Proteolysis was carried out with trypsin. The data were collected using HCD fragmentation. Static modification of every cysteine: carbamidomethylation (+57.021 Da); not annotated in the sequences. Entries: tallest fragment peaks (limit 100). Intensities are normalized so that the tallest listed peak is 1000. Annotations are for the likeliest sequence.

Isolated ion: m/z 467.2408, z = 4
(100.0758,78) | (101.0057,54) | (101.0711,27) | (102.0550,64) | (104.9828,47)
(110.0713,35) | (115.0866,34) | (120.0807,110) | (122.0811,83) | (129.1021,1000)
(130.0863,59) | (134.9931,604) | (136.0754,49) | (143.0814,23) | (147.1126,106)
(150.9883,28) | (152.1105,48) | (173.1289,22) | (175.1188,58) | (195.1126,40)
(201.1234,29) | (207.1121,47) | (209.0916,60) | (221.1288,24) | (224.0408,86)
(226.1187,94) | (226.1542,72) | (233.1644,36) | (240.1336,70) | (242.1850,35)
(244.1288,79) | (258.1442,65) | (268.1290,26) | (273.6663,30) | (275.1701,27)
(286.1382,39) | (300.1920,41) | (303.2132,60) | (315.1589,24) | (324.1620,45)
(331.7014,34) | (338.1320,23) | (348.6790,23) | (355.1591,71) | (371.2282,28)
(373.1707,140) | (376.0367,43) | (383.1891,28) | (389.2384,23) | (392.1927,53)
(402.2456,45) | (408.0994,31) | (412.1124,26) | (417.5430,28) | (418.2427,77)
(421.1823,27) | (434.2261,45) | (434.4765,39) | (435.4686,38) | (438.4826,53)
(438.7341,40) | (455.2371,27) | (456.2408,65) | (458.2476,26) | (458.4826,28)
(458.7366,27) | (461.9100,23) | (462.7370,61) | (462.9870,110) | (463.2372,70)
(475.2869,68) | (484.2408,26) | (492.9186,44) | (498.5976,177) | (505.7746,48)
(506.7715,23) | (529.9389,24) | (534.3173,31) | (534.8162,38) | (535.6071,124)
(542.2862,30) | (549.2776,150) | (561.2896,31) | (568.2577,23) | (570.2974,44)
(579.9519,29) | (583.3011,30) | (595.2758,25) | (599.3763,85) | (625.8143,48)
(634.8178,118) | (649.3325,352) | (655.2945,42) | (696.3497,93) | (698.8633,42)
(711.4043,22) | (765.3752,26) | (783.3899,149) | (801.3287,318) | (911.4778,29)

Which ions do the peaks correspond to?
102.0550 (imm. E) | 120.0807 (imm. F) | 129.1021 (y1-18) | 130.0863 (y1-17) | 147.1126 (y1) | 152.1105 (y2^2) | 226.1187 (b2-18) | 244.1288 (b2) | 286.1382 (b7^3) | 303.2132 (y2) | 348.6790 (y5^2) | 355.1591 (b3-18) | 373.1707 (b3) | 383.1891 (y6-18^2) | 392.1927 (y6^2) | 418.2427 (y3) | 438.4826 (y14^4) | 438.7341 (y14^4 isotope) | 456.2408 (y7^2) | 462.7370 (precursor-18^4) | 462.9870 (precursor-17^4) | 463.2372 (precursor-17^4 isotope) | 484.2408 (int(EPKE)) | 498.5976 (y12^3) | 505.7746 (y8^2) | 542.2862 (b9^2) | 549.2776 (y4) | 561.2896 (y9-18^2) | 570.2974 (y9^2) | 625.8143 (y10-18^2) | 634.8178 (y10^2) | 696.3497 (y5) | 698.8633 (y11^2) | 711.4043 (int(PKEEVK)) | 765.3752 (y6-18) | 911.4778 (y7)

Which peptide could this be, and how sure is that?
- DKEPKEEVKSFMDRK (0.99)